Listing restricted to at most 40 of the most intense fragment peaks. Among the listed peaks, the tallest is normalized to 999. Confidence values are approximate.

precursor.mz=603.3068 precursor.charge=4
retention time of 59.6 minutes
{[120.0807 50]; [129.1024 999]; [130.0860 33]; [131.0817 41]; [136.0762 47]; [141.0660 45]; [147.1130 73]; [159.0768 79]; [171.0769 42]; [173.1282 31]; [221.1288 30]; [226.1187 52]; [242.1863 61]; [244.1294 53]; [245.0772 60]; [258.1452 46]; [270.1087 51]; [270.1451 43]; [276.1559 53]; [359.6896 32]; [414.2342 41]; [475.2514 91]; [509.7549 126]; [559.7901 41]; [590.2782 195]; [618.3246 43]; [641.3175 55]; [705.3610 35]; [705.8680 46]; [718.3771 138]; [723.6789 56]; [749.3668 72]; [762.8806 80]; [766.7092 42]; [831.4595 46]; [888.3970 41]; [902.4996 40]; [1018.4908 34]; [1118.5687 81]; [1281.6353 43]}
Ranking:
1. LKGTEDELDKYSEALKDAQEK (confidence 99%)
Mods: none | Elemental formula: C103H168N26O40 | Theoretical neutral mass: 2409.1911 Da | Matched intensity: 70% | Bonds covered: 12 of 20 | Observed mass: 2409.198 Da | Order not fixed by the main ion series: L1-K2, G3-L8, S12-E13, A18-Q19
Explained peaks:
y1 147.1130
y2 276.1559
y4 475.2514
y5 590.2782
y6 718.3771
y6^2 359.6896
y7 831.4595
y8 902.4996
y10 1118.5687
y10^2 559.7901
y11 1281.6353
y11^2 641.3175
y12^2 705.3610
y13^2 762.8806
y19^3 723.6789
b2 242.1863
y1-H2O 129.1024
y1-NH3 130.0860
y2-H2O 258.1452
immonium Y 136.0762
y12^2+i 705.8680

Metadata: Sample species: Homo sapiens. The sample: clinical group: histologically normal; time: adult; material: gallbladder; extract: basic reversed-phase peptide fractionation; method: basic reversed-phase fractionation, LTQ Orbitrap Elite; fraction: 02. Digestion protease: trypsin. Spectra were acquired by HCD fragmentation.